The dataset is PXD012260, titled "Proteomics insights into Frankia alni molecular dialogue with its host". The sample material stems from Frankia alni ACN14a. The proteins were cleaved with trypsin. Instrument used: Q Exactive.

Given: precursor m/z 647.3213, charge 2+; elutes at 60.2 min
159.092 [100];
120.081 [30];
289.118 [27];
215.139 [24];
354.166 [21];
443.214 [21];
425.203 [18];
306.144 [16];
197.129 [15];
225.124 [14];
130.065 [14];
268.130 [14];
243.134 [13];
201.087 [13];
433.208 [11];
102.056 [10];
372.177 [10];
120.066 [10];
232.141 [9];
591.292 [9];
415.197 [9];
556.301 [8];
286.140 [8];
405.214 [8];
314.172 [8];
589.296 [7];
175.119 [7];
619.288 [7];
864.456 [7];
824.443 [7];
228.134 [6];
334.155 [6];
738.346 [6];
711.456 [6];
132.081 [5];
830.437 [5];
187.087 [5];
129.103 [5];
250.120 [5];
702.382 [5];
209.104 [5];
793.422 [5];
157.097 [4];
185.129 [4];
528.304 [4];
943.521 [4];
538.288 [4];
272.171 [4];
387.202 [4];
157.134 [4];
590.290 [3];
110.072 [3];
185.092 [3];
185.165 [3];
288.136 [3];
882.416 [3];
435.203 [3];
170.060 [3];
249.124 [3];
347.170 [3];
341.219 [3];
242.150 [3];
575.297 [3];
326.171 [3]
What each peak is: 120.066: y1, 306.144: y2, 738.346: y6, 243.134: b2, 372.177: b3, 443.214: b4, 556.301: b5, 288.136: y2-H2O, 435.203: y3-H2O, 225.124: b2-H2O, 354.166: b3-H2O, 425.203: b4-H2O, 538.288: b5-H2O, 102.056: a1, 215.139: a2, 528.304: a5, 157.097: int(PS-CO), 157.134: int(AL-CO), 185.092: int(PS), 185.129: int(AL), 201.087: int(EA), 249.124: int(TF), 268.130: int(PST-H2O), 286.140: int(PST), 314.172: int(IEA), 334.155: int(FW), 433.208: int(PSTF), 619.288: int(PSTFW), 120.081: imm(F), 159.092: imm(W)
Peptide: EIEALPSTFWT (confidence 0.99)
Modifications: none
Formula: C61H88N12O19
Theoretical neutral mass: 1292.6289 Da
Species: Frankia alni
Neutral mass: 1292.628 Da